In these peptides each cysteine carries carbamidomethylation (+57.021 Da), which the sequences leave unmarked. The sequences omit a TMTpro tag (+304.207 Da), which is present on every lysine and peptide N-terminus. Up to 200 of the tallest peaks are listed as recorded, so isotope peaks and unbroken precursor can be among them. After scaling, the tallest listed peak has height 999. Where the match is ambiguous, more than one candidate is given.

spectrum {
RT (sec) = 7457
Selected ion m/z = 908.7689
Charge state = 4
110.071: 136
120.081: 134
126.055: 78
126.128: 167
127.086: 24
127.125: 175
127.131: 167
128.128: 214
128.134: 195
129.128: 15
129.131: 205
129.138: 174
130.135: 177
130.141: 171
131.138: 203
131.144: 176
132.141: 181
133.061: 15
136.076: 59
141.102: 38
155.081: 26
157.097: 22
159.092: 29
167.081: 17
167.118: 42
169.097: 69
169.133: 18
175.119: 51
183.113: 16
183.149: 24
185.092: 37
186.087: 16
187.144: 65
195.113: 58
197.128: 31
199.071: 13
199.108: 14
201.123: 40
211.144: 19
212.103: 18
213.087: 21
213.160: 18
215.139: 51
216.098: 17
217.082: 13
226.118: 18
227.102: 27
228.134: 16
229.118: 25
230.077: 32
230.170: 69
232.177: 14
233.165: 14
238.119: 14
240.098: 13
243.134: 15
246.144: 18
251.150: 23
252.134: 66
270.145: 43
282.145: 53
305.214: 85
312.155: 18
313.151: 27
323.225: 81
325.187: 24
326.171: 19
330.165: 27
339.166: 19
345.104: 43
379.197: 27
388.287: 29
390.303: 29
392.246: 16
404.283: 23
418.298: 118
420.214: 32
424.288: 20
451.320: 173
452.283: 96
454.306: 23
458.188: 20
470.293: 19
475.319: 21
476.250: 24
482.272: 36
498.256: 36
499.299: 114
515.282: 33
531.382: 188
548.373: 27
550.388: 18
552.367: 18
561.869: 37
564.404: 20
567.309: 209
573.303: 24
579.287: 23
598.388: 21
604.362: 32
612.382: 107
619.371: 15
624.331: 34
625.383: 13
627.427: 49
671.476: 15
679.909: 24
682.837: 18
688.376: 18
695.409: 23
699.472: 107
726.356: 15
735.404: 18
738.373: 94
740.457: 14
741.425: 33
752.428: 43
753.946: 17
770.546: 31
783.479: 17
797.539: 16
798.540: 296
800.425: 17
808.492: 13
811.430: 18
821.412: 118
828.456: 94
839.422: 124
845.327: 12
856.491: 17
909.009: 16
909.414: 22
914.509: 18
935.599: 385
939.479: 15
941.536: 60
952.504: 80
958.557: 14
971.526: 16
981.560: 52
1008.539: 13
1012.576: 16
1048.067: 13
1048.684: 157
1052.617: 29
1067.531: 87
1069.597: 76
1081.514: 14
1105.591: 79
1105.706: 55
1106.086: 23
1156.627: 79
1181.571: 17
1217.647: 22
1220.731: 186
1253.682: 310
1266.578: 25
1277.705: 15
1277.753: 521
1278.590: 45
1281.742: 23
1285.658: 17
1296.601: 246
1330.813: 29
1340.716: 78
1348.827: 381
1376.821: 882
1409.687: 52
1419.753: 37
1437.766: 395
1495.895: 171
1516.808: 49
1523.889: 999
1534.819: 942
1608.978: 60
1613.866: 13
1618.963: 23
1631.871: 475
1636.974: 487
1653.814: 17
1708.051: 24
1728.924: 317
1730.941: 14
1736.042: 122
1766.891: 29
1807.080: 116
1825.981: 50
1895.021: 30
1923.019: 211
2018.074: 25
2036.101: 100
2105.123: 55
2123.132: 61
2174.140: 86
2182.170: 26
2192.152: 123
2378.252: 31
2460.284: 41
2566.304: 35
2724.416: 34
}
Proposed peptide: LIPAVHLGDGVFLVAPPPPPSPSGALSELPGGLR
Confidence: firm, 99%
Other possibilities: none
Molecular formula: C163[13C]7H272N40[15N]2O45
Theoretical neutral mass: 3631.0462 Da
Precursor error: +0.1 ppm
Matched intensity: 74%
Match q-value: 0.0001
Taxon: Mus musculus
Precursor neutral mass: 3631.046 Da
Order not fixed by the main ion series: P3-A4, P30-L33
Matched peaks:
- imm H, 110.07
- imm F, 120.08
- reporter ion, 126.13
- PG-CO internal, 127.09
- reporter ion, 127.13
- reporter ion, 127.13
- reporter ion, 128.13
- reporter ion, 128.13
- reporter ion, 129.13
- reporter ion, 129.13
- reporter ion, 129.14
- reporter ion, 130.14
- reporter ion, 130.14
- reporter ion, 131.14
- reporter ion, 131.14
- reporter ion, 132.14
- PA-CO internal, 141.10
- PG internal, 155.08
- GV internal, 157.10
- PS-H2O internal, 167.08
- PP-CO internal, 167.12
- PA internal, 169.10
- y1, 175.12
- LS-H2O internal, 183.11
- IP-CO internal, 183.15
- PS internal, 185.09
- PP internal, 195.11
- SE-H2O internal, 199.07
- LS internal, 201.12
- IP internal, 211.14
- PGG internal, 212.10
- LV internal, 213.16
- EL-CO internal, 215.14
- SGA internal, 216.10
- SE internal, 217.08
- GGL internal, 228.13
- GDG internal, 230.08
- EL internal, 243.13
- HL internal, 251.15
- PPS internal, 282.15
- intact tag, 305.21
- LSE-H2O internal, 312.16
- PSGA internal, 313.15
- LPGG internal, 325.19
- LSE internal, 330.17
- PPPS internal, 379.20
- a1, 390.30
- b1, 418.30
- PPPPS internal, 476.25
- y5-NH3, 482.27
- y5, 499.30
- b2, 531.38
- PPPPPS internal, 573.30
- y6, 612.38
- a4, 671.48
- b11-H2O²⁺, 679.91
- b4, 699.47
- y7, 741.43
- a5, 770.55
- b5, 798.54
- y8-NH3, 811.43
- y8, 828.46
- b6, 935.60
- y9, 941.54
- y10, 1012.58
- b7, 1048.68
- y11, 1069.60
- b8, 1105.71
- y12, 1156.63
- b9, 1220.73
- y13, 1253.68
- b10, 1277.75
- y14, 1340.72
- a11, 1348.83
- b11, 1376.82
- y15-H2O, 1419.75
- y15, 1437.77
- a12, 1495.90
- y16-H2O, 1516.81
- b12, 1523.89
- y16, 1534.82
- a13, 1608.98
- y17-H2O, 1613.87
- b13-H2O, 1618.96
- y17, 1631.87
- b13, 1636.97
- a14, 1708.05
- y18, 1728.92
- b14, 1736.04
- b15, 1807.08
- y19, 1825.98

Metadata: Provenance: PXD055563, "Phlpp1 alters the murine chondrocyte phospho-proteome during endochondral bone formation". Species sampled: Mus musculus. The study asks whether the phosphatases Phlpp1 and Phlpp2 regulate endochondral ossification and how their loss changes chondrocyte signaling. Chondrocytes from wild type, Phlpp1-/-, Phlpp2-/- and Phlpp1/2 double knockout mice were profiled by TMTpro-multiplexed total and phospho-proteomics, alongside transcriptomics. Digestion enzyme: trypsin. What were the spectra measured on? Orbitrap Fusion Lumos.